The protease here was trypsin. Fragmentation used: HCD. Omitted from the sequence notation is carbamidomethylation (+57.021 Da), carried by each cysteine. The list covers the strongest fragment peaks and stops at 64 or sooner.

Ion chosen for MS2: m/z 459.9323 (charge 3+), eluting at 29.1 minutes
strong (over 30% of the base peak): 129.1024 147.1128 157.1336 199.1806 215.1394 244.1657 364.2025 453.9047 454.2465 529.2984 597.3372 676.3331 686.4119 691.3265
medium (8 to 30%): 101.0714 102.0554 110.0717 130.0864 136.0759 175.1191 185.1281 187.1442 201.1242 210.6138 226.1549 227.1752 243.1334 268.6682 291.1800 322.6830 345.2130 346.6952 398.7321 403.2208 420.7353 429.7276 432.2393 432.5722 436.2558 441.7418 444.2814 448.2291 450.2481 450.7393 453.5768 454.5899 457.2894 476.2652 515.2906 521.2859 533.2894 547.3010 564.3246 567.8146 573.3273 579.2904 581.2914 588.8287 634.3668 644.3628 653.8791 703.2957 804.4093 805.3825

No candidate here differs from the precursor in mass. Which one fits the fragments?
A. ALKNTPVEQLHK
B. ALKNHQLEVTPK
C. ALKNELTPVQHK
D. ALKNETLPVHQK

Pick B, ALKNHQLEVTPK. Matching the b and y ions to the spectrum gives 6 for A, 14 for B, 6 for C and 6 for D.

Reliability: high, 99%
Fragment annotation:
ion	m/z
imm(Q)	101.0714
imm(E)	102.0554
imm(H)	110.0717
y1-H2O	129.1024
y1-NH3	130.0864
y1	147.1128
a2	157.1336
b2	185.1281
y2-H2O	226.1549
y2	244.1657
y3	345.2130
b6 2+	346.6952
y7-H2O 2+	398.7321
y11 3+	436.2558
y4	444.2814
y8 2+	476.2652
y9 2+	533.2894
b5-NH3	547.3010
b5	564.3246
b10 2+	567.8146
y5	573.3273
y10-NH3 2+	588.8287
y10 2+	597.3372
y11 2+	653.8791
y6	686.4119